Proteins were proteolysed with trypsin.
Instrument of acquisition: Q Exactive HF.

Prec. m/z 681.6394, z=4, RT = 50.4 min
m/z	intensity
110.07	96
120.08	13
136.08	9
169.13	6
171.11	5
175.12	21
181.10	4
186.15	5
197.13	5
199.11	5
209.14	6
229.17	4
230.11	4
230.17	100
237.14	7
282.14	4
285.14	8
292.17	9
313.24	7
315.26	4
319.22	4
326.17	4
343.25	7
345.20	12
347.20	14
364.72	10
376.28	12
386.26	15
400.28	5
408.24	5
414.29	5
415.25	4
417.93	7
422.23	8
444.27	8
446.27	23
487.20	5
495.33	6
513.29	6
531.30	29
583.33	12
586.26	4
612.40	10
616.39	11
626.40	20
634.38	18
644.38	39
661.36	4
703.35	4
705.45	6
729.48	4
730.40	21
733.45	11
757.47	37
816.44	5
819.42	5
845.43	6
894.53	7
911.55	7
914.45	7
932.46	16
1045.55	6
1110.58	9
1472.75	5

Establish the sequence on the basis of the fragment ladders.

For precursor m/z 681.6394 and charge 4+: neutral mass 2722.528 Da.

y series, C-terminal residue first, counted from water plus a proton (19.018):
y1 175.12: +156.10 = R
y3 347.20: +172.08 = a gap, perhaps A + T
y4 446.27: +99.07 = V
y5 583.33: +137.06 = H
y6 730.40: +147.07 = F
y7 845.43: +115.03 = D
y8 932.46: +87.03 = S
y9 1045.55: +113.09 = L/I
y(n) 1472.75: +427.20 = a gap, not read here
MH+ exceeds the last y ion by 1250.79, corresponding to a gap, not read here

b ions: N-terminus first, starting mass one proton (1.007):
b1 345.20: +344.19 = D with the terminal +229.16
b2 444.27: +99.07 = V
b3 531.30: +87.03 = S
b4 644.38: +113.08 = L/I
b5 757.47: +113.09 = L/I
b6 894.53: +137.06 = H

Between the cleavages of b 894.53 and y 1472.75, by the precursor mass: 357.26 = K(+229.16)

Partial sequence: [+229.1629]-DVSLLHK[+229.1629][gap 427.20]LSDFHV[gap 172.08]R. Mass does not tell L from I, so L stands for either.

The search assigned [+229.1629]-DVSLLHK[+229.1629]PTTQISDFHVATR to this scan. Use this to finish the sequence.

PTTQ weighs 427.207, for the gap of 427.20.
AT weighs 172.085, for the gap of 172.08.
The peptide's calculated mass is 2722.517 Da.

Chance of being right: 0.99
What each peak is: 110.07 is immonium H, 120.08 is immonium F, 171.11 is int VA, 175.12 is y1, 181.10 is int PT-H2O, 199.11 is int PT, 209.14 is int HV-CO, 230.11 is int TQ, 230.17 is intact tag, 237.14 is int HV, 285.14 is int FH, 292.17 is y5²⁺, 345.20 is b1, 347.20 is y3, 417.93 is b7³⁺, 444.27 is b2, 446.27 is y4, 487.20 is int SDFH, 495.33 is int HK[+229.1629], 513.29 is b3-H2O, 531.30 is b3, 583.33 is y5, 616.39 is a4, 626.40 is b7²⁺, 644.38 is b4, 730.40 is y6, 757.47 is b5, 845.43 is y7, 894.53 is b6, 914.45 is y8-H2O, 932.46 is y8, 1045.55 is y9, 1472.75 is y13